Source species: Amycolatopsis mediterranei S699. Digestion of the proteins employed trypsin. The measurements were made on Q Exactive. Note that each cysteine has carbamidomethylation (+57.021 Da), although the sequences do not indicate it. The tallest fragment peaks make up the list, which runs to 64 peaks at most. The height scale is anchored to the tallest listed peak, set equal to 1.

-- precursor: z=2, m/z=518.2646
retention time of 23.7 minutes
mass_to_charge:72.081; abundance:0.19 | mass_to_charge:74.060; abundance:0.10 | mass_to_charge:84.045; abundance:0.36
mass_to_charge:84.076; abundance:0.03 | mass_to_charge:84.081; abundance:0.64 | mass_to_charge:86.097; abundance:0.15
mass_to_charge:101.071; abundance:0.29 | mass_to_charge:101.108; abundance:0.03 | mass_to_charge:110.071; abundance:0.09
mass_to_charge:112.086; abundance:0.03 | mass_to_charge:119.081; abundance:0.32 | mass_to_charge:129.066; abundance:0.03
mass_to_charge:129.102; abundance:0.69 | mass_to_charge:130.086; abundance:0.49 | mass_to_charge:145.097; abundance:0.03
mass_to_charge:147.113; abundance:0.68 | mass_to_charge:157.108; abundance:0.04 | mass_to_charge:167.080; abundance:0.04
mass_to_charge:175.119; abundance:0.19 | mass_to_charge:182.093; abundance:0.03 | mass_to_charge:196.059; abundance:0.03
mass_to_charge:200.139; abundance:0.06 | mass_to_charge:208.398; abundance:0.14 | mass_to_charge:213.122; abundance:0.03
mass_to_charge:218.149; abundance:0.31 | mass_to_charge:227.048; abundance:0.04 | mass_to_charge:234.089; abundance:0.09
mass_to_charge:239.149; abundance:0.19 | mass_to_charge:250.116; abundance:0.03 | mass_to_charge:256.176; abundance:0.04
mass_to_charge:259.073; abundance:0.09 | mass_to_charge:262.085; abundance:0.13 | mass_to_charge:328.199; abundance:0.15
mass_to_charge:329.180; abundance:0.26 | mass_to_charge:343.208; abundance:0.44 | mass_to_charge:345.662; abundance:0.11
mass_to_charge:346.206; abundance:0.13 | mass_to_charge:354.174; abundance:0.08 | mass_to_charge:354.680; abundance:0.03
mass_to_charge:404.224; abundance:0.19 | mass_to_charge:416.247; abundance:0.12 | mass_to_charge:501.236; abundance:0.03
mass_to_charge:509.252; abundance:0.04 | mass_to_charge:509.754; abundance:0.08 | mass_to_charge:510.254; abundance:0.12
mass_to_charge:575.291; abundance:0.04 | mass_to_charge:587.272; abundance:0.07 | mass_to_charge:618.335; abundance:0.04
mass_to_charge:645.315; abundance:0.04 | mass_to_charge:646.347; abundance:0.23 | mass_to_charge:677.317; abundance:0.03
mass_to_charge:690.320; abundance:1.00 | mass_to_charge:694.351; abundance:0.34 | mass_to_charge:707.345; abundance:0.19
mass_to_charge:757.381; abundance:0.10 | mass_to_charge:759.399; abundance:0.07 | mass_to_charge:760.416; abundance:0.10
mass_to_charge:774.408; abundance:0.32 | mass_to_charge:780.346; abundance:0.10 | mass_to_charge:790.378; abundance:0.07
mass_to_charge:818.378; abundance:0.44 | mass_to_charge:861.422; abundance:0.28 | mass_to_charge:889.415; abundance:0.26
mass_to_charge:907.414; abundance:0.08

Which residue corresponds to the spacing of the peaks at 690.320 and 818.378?
Here the gap is 128.058, a match for glutamine (Q) with its residue mass of 128.059.

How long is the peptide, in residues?
A total of 9 residues.

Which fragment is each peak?
immonium V at 72.081, immonium Q-17 at 84.045, immonium K-17 at 84.081, immonium Q at 101.071, immonium K at 101.108, immonium R-17 at 112.086, y1-18 at 129.102, y1-17 at 130.086, y1 at 147.113, y2-18 at 200.139, y2 at 218.149, b2-17 at 239.149, b2 at 256.176, y3-18 at 328.199, y3-17 at 329.180, b6(2+) at 345.662, y3 at 346.206, b4-17 at 501.236, p-18(2+) at 509.252, p-17(2+) at 509.754, b5 at 575.291, b6 at 690.320, y7 at 780.346, a7 at 790.378, b7 at 818.378, a8 at 861.422, b8 at 889.415

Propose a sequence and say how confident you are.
{"VRFDGDQAK": "99%"}

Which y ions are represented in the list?
y1, y2, y3 and y7.

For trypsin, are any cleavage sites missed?
Number missed: 1, directly after R2.